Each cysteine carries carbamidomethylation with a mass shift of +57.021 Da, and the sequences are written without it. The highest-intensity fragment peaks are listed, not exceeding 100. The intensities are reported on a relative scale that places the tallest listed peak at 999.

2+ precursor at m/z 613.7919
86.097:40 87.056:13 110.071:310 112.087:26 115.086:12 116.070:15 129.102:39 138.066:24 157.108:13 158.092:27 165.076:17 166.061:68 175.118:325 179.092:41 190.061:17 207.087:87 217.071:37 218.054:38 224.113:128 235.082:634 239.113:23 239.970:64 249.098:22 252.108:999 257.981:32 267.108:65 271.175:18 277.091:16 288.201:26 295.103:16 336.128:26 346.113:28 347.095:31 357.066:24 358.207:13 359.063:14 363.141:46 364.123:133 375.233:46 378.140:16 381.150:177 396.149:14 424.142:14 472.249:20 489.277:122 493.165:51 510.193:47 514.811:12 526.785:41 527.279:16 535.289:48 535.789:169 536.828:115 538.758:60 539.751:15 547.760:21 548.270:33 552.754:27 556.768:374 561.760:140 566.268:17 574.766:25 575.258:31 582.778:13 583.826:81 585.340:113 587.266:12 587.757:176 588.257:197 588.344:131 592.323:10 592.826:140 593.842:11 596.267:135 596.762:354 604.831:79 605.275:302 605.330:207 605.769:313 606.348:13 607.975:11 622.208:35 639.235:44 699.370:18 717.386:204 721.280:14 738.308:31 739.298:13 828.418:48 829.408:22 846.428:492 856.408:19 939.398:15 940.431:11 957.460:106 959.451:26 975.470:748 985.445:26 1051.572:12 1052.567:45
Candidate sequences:
1. NHEEEVNSLR, 0.99
Molecular formula: C49H79N17O20
Precursor mass error: +0.4 ppm
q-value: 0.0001
Neutral mass: 1225.569 Da
Order taken from the database: none
Marked peaks:
* 175.118 = y1 +R
* 288.201 = y2 +L
* 375.233 = y3 +S
* 489.277 = y4 +N
* 588.344 = y5 +V
* 717.386 = y6 +E
* 846.428 = y7 +E
* 975.470 = y8 +E
* 556.768 = y9^2 +H
* 252.108 = b2 +NH
* 381.150 = b3 +E
* 510.193 = b4 +E
* 639.235 = b5 +E
* 738.308 = b6 +V
* 157.108 = y1-H2O
* 158.092 = y1-NH3
* 271.175 = y2-NH3
* 358.207 = y3-NH3
* 472.249 = y4-NH3
* 699.370 = y6-H2O
* 828.418 = y7-H2O
* 829.408 = y7-NH3
* 957.460 = y8-H2O
* 547.760 = y9-H2O^2
* 235.082 = b2-NH3
* 363.141 = b3-H2O
* 364.123 = b3-NH3
* 493.165 = b4-NH3
* 622.208 = b5-NH3
* 721.280 = b6-NH3
* 87.056 = a1
* 224.113 = a2
* 605.275 = prec-NH3^2
* 239.113 = int. HE-CO
* 249.098 = int. HE-H2O
* 267.108 = int. HE
* 378.140 = int. HEE-H2O
* 396.149 = int. HEE
* 86.097 = imm L/I
* 110.071 = imm H
* 112.087 = imm R-NH3

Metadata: The study's record names Homo sapiens and Mus musculus. enzyme=trypsin. The spectra were recorded on Q Exactive.